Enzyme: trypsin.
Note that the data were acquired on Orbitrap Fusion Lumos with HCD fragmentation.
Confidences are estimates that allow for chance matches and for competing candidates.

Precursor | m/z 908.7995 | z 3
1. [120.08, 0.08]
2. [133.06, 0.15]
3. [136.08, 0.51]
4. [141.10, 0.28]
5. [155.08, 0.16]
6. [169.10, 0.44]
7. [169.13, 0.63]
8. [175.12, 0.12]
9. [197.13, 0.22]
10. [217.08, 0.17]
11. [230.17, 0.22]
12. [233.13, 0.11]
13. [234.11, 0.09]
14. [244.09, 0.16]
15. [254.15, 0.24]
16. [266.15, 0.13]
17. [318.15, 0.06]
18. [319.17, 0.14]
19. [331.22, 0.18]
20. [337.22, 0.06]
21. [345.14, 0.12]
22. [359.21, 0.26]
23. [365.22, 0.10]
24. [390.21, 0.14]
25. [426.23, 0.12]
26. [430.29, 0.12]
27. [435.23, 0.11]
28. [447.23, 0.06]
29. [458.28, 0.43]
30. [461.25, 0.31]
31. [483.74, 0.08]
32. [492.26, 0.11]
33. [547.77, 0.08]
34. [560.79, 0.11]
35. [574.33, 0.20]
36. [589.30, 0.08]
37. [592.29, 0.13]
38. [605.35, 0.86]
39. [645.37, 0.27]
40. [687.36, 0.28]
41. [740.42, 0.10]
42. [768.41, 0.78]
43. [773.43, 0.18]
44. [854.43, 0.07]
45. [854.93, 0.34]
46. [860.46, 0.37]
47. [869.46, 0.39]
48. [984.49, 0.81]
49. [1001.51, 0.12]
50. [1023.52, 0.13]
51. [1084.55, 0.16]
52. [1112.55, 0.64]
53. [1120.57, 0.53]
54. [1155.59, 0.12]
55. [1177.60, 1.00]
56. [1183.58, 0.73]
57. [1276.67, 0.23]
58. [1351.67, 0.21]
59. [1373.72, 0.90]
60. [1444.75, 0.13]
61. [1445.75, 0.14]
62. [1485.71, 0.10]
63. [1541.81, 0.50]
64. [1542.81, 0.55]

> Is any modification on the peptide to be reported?
Yes, the peptide is modified: a TMT 6/10/11-plex tag on the N-terminus.

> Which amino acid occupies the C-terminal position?
Arginine, written R.

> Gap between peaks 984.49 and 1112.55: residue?
Gap: 128.06 | Match: glutamine (Q) | Residue mass: 128.06

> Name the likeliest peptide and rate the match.
(+229.16)-EVFYTDQAPAPVGPYSQAIAASGR (confident)

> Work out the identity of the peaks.
Imm-F 120.08
Imm-Y 136.08
internal-AP-CO 141.10
internal-GP 155.08
internal-AP 169.10
internal-PV-CO 169.13
y1 175.12
internal-PV 197.13
internal-TD 217.08
whole tag 230.17
internal-DQ 244.09
internal-PVG 254.15
internal-PAP 266.15
internal-GPY 318.15
y3 319.17
a1 331.22
internal-TDQ 345.14
b1 359.21
internal-PAPV 365.22
y4 390.21
a2 430.29
b2 458.28
y5 461.25
y11^2 560.79
y6 574.33
y12^2 589.30
b3 605.35
y7 645.37
y14^2 687.36
a4 740.42
b4 768.41
y8 773.43
y9 860.46
b5 869.46
b6 984.49
y10 1023.52
a7 1084.55
b7 1112.55
y11 1120.57
a8 1155.59
y12 1177.60
b8 1183.58
y13 1276.67
b10 1351.67
y14 1373.72
y15 1444.75
y15 iso1 1445.75
y16 1541.81
y16 iso1 1542.81

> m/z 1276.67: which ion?
m/z 1276.67 corresponds to y13, i.e. the last 13 residues (VGPYSQAIAASGR), charge 1+.